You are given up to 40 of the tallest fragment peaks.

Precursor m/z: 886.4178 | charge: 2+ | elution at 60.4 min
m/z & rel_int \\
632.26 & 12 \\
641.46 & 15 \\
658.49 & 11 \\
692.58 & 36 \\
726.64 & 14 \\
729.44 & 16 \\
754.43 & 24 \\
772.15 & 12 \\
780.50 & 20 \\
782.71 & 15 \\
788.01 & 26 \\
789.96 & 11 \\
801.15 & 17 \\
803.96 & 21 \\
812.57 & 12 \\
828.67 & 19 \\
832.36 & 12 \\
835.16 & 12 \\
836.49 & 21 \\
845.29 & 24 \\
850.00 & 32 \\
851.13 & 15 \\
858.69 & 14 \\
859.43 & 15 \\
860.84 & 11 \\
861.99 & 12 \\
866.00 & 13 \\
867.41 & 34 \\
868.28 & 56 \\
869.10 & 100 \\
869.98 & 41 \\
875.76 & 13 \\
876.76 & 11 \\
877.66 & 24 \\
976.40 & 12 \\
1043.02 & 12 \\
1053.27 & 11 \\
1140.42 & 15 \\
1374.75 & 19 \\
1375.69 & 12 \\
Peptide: GSGESDVSSVILSDYTR
Posterior probability: 90%
Mods: none | Precursor error: -3.5 ppm | Matched intensity: 15% | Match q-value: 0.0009 | Order not fixed by the main ion series: G1-V7, S8-V10, S13-R17
Identified fragments: 632.26 is b7; 641.46 is y5; 754.43 is y6; 867.41 is y7; 877.66 is precursor-H2O^2; 1140.42 is y10

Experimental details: Digest: trypsin. MS/MS fragmentation: CID. MS2 resolution: low (0.5 m/z tolerance).